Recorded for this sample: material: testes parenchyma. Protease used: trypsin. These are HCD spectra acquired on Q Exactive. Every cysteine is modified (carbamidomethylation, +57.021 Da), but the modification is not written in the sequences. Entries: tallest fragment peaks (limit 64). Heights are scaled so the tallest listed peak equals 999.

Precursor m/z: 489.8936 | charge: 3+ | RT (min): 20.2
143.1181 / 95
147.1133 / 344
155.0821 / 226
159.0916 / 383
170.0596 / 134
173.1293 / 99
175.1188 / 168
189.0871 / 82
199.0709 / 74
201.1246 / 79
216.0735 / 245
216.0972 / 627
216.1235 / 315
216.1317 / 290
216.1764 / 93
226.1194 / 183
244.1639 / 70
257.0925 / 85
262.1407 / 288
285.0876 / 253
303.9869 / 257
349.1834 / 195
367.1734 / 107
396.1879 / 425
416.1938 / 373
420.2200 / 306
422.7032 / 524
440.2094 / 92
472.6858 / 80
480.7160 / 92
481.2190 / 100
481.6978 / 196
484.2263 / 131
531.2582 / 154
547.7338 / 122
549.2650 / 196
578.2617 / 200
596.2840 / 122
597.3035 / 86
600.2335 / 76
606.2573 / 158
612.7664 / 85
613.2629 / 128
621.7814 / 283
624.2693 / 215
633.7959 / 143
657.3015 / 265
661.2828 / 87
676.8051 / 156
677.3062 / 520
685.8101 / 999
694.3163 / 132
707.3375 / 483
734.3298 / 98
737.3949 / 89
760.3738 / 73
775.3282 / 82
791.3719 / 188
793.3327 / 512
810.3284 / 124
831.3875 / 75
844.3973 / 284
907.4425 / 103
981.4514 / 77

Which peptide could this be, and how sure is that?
{"PGASSSHHGSMGLDK": "firm"}

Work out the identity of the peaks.
y1 147.1133
y2 262.1407
y7 707.3375
y8 844.3973
y8^2 422.7032
y9 981.4514
y11^2 578.2617
y12^2 621.7814
y13^2 657.3015
y14^2 685.8101
b2 155.0821
b3 226.1194
b7 624.2693
b14^2 661.2828
y12-H2O^2 612.7664
y12-NH3^2 613.2629
y14-H2O^2 676.8051
y14-NH3^2 677.3062
b7-H2O 606.2573
parent-NH3^3 484.2263
internal GAS 216.0972

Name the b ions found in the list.
b2, b3, b7 and b14.

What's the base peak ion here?
Peak at m/z 685.8101, assigned y14^2: the last 14 residues (GASSSHHGSMGLDK), charge 2+.

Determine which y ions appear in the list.
y1, y2, y7, y8, y9, y11, y12, y13 and y14.